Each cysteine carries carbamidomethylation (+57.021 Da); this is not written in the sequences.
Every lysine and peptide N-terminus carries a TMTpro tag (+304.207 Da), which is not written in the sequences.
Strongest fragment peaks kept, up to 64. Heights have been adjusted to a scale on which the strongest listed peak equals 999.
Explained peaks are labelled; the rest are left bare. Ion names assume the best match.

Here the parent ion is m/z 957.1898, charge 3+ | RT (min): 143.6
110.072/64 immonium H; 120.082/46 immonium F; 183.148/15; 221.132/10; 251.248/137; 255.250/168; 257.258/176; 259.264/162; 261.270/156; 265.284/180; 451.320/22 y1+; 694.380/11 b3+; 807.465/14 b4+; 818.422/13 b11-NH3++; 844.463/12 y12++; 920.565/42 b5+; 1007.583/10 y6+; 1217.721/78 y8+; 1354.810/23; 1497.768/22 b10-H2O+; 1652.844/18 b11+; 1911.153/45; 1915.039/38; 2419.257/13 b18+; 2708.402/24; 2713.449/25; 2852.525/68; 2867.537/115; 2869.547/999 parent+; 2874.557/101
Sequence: QNFLLFDMTTHPLTNNNIK
Reliability: 90%
PTMs: only the fixed ones; Chemical formula: C117[13C]14H207N29[15N]4O36S; Calculated monoisotopic mass: 2868.5453 Da; Precursor mass error: +0.8 ppm; Bonds covered: 7 of 18; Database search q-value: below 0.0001; Precursor neutral mass: 2868.548 Da

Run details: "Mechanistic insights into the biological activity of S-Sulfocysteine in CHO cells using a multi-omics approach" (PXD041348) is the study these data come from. organism=Cricetulus griseus. Sample details: run type: fraction series; strain: CHO-K1 GS; material: cells; extract: tryptic peptides, high pH reversed-phase fraction; fraction: fraction 4. Digestion protease: trypsin. Which instrument? timsTOF Pro.